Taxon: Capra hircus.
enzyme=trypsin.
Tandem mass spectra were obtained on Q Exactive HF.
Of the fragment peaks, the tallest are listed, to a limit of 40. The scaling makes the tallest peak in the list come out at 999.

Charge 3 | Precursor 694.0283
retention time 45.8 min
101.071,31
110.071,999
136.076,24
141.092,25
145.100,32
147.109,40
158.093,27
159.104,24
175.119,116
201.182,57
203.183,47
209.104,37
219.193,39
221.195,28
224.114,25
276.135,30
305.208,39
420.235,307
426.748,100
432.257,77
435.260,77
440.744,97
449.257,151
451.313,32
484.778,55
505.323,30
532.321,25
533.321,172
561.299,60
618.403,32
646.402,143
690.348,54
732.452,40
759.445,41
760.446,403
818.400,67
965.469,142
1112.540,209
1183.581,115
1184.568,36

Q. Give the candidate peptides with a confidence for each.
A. {"[+304.2054]-DLLNHAFFQEETGVR": "firm, 99%"}

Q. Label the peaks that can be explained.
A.
| m/z | ion |
|---|---|
| 101.071 | imm(Q) |
| 110.071 | imm(H) |
| 158.093 | y1-NH3 |
| 175.119 | y1 |
| 209.104 | int. HA |
| 276.135 | int. FQ |
| 420.235 | b1 |
| 432.257 | y4 |
| 440.744 | b5-NH3++ |
| 449.257 | b5++ |
| 484.778 | b6++ |
| 505.323 | a2 |
| 533.321 | b2 |
| 561.299 | y5 |
| 618.403 | a3 |
| 646.402 | b3 |
| 690.348 | y6 |
| 732.452 | a4 |
| 760.446 | b4 |
| 818.400 | y7 |
| 965.469 | y8 |
| 1112.540 | y9 |
| 1183.581 | y10 |